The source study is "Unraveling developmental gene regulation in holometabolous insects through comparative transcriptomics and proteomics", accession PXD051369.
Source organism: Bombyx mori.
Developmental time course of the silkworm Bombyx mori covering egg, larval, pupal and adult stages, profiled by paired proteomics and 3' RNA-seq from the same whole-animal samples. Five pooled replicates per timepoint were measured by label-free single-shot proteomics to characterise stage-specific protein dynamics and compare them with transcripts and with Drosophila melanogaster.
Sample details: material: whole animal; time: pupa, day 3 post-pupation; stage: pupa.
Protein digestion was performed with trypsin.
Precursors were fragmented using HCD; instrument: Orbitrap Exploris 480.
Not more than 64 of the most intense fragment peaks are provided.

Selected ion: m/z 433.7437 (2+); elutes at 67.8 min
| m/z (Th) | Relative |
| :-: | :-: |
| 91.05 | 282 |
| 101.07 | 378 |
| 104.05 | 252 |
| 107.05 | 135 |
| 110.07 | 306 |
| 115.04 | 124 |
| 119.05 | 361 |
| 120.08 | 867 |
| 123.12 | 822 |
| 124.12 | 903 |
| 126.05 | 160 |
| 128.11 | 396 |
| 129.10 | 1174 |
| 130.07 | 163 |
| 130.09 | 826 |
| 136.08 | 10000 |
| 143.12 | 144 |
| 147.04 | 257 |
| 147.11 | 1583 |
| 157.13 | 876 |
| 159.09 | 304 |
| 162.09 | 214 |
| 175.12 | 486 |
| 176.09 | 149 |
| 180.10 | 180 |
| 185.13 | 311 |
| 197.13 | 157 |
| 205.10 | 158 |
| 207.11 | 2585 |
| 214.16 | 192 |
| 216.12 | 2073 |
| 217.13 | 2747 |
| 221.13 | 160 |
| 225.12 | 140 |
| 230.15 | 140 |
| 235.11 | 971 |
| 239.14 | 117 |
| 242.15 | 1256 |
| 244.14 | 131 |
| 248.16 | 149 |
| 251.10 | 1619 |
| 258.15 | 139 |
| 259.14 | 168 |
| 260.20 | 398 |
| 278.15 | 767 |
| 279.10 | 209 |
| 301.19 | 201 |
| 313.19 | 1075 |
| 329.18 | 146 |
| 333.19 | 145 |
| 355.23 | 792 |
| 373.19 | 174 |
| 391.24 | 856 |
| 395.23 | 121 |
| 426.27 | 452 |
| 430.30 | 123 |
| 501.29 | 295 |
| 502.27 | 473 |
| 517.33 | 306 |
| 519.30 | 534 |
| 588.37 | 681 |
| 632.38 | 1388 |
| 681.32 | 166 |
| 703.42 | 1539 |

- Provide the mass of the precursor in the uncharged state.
  A neutral mass of 865.473 Da follows from (m/z − 1.00728) × 2.

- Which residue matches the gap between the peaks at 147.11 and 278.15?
  Between the peaks lies a gap of 131.04, matching methionine (M), for which the residue mass is 131.04.

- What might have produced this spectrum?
  YAIQLMK
Certainty: 0.99
Runners-up: none found

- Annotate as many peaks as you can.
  [(147.11, "y1"), (278.15, "y2"), (391.24, "y3"), (519.30, "y4"), (632.38, "y5"), (703.42, "y6"), (235.11, "b2"), (129.10, "y1-H2O"), (130.09, "y1-NH3"), (501.29, "y4-H2O"), (502.27, "y4-NH3"), (207.11, "a2"), (157.13, "AI-CO internal"), (185.13, "AI internal"), (214.16, "IQ-CO internal"), (242.15, "IQ internal"), (313.19, "AIQ internal"), (355.23, "IQL internal"), (373.19, "QLM internal"), (426.27, "AIQL internal"), (101.07, "imm(Q)"), (104.05, "imm(M)"), (136.08, "imm(Y)")]

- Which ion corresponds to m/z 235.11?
  For m/z 235.11, the assignment is b2: the first 2 residues (YA), charge 1+.